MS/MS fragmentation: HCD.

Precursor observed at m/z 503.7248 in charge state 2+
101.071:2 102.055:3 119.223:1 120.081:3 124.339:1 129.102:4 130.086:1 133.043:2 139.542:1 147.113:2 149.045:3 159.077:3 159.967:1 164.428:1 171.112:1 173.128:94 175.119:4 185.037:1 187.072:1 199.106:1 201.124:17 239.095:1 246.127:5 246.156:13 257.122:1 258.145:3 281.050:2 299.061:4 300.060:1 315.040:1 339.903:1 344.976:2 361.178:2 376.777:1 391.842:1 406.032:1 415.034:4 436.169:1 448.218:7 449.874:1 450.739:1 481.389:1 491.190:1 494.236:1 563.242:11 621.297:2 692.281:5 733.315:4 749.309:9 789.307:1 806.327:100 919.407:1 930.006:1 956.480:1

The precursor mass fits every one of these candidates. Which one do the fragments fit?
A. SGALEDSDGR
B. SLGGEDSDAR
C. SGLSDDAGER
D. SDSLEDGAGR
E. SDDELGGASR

(B)

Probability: 0.99
Assignments: 102.055 (imm(E)), 159.077 (internal GE-28), 171.112 (internal LG), 173.128 (a2), 175.119 (y1), 187.072 (internal GE), 201.124 (b2), 246.156 (y2), 258.145 (b3), 361.178 (y3), 448.218 (y4), 563.242 (y5), 692.281 (y6), 749.309 (y7), 789.307 (y8-17), 806.327 (y8), 919.407 (y9)